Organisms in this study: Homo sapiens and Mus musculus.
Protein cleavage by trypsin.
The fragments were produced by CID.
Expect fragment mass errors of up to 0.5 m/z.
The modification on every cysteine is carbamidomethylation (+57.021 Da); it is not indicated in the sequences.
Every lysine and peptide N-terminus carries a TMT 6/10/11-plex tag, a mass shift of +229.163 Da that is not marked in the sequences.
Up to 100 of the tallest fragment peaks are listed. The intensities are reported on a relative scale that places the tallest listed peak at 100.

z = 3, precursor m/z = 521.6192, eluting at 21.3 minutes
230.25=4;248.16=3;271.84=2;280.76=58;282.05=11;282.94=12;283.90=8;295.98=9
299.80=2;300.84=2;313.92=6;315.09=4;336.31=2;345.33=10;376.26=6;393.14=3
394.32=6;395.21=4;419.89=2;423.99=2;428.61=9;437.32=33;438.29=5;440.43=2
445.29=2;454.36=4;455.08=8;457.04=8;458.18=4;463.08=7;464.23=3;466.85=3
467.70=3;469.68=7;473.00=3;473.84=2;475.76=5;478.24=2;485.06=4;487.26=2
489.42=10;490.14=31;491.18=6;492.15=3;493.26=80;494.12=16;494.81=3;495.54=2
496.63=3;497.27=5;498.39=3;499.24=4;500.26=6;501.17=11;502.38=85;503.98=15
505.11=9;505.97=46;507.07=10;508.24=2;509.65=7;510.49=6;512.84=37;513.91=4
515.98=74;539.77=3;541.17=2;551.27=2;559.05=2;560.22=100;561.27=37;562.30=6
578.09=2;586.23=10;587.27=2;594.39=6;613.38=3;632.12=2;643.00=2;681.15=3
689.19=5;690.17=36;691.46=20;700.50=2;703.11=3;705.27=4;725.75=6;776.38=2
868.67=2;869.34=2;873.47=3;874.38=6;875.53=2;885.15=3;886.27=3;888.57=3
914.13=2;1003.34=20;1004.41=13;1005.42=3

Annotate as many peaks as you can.
560.22 (y3), 280.76 (y3²⁺), 689.19 (y4), 776.38 (y5), 873.47 (y6), 437.32 (y6²⁺), 501.17 (y7²⁺), 690.17 (b5), 874.38 (b7), 1003.34 (b8), 502.38 (b8²⁺), 457.04 (b3-H2O), 493.26 (b8-H2O²⁺), 345.33 (y4²⁺ or b5²⁺), 561.27 (y3 13C), 875.53 (b7 13C), 1004.41 (b8 13C)

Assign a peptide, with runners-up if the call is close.
SSASQPSEPSK
Assignment confidence: secure, 99%

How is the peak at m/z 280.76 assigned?
m/z 280.76 is assigned as y3²⁺, that is, the last 3 residues (PSK), charge 2+.

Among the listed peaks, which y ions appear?
y3, y4, y5, y6 and y7.

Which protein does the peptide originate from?
Phospholipase DDHD1 (Ddhd1, Q80YA3, Mus musculus), residues 415 to 425.